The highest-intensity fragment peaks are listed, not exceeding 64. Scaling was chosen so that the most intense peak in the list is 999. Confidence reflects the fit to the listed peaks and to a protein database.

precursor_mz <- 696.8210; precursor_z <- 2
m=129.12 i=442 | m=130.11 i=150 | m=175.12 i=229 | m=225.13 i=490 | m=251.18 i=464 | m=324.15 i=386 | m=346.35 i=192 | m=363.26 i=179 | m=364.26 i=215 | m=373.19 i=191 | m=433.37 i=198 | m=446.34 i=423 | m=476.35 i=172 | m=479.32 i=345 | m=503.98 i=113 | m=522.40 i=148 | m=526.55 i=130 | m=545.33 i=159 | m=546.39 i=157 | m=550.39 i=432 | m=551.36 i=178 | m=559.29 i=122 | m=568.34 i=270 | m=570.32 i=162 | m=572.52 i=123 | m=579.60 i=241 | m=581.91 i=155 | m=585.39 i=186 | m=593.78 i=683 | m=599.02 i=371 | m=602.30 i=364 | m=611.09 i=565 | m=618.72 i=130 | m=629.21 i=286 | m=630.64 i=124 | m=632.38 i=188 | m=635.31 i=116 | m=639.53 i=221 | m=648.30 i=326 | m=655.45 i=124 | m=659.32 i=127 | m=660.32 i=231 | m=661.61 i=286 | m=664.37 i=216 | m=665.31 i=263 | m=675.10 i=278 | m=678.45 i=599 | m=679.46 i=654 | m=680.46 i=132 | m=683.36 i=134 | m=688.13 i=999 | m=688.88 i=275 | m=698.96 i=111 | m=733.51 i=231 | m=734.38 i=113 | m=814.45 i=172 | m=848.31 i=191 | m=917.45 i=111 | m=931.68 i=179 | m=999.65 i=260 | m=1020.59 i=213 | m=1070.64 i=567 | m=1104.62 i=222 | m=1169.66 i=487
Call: RTDGDDAGETLSR (confidence 99%)
Modifications: none
Theoretical neutral mass: 1391.6277 Da
Share of listed intensity explained: 21%
Backbone bonds with an ion: 7 of 12
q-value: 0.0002
Protein's organism: Toxoplasma gondii
Neutral mass: 1391.627 Da
Peak identities: 688.13 = p-H2O^2, 129.12 = a1, 568.34 = y11^2, 733.51 = y7, 660.32 = b6, 175.12 = y1, 1020.59 = y10, 848.31 = y8, 373.19 = b3, 476.35 = y4, 545.33 = b5, 618.72 = y12^2, 734.38 = y7 isotope, 917.45 = b9

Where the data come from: Source organism: Toxoplasma gondii. Digestion enzyme: trypsin. Instrument of acquisition: Orbitrap Eclipse. Fragment masses are of low resolution, good to about 0.5 m/z.